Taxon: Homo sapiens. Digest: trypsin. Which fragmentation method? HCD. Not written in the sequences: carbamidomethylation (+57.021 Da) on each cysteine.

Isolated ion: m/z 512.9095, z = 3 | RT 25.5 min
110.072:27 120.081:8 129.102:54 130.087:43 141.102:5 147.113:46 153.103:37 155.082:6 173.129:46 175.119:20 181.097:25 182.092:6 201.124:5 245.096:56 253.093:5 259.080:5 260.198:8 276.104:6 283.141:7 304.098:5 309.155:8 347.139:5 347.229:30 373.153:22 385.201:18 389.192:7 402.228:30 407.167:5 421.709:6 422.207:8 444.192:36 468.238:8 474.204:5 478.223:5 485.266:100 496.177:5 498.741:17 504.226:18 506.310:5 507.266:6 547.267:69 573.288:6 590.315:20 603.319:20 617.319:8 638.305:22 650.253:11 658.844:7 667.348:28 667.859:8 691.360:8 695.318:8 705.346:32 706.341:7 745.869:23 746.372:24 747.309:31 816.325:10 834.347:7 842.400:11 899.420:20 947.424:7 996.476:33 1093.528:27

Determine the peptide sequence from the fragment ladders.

The precursor at m/z 512.9095 with charge 3+ has a neutral mass of 1535.707 Da.

Stepping through the y ions from the C-terminus, beginning from water plus a proton (19.018):
y1 147.113: +128.095 = K
y2 260.198: +113.085 = L/I
y3 347.229: +87.031 = S
y5 590.315: +243.086 = perhaps D + Q, or E + N, or G + W (order unknown)
y6 705.346: +115.031 = D
y7 842.400: +137.054 = H
y8 899.420: +57.020 = G
y9 996.476: +97.056 = P
y10 1093.528: +97.052 = P
MH+ - last y ion: 443.19 = unidentified residues

Reading from the N-terminal end, the b series starts at a proton (1.007):
b2 245.096: +244.089 = perhaps D + E, or M(+15.99) + P (order unknown)
b3 373.153: +128.057 = Q
b4 444.192: +71.039 = A
b? 695.318: +251.126 = unidentified residues

These steps get as far as [244.089]QAPPGHD[243.086]SLK, leaving the gaps open. Leu and Ile weigh the same, so both are written L.

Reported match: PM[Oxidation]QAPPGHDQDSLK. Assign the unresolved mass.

- PM[Oxidation]: calculated 244.088, observed 244.089
- QD: calculated 243.086, observed 243.086
Whole peptide: calculated 1535.704 Da, measured 1535.707.

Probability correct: 99%
Peaks accounted for: y1+ (147.113), y2+ (260.198), y3+ (347.229), y5+ (590.315), y6+ (705.346), y7+ (842.400), y8+ (899.420), y9+ (996.476), y9++ (498.741), y10+ (1093.528), y10++ (547.267), b2+ (245.096), b3+ (373.153), b4+ (444.192), b7+ (695.318), b9++ (474.204), y1-H2O+ (129.102), y1-NH3+ (130.087), y5-NH3+ (573.288), b2-CH4SO+ (181.097), b3-CH4SO+ (309.155), int. PG (155.082), int. SL-CO (173.129), int. SL (201.124), int. HD (253.093), int. M[Oxidation]Q (276.104), int. M[Oxidation]QA (347.139), int. PPGH (389.192), int. PGHD (407.167), int. HDQD (496.177), int. PGHDQD (650.253), H immonium (110.072)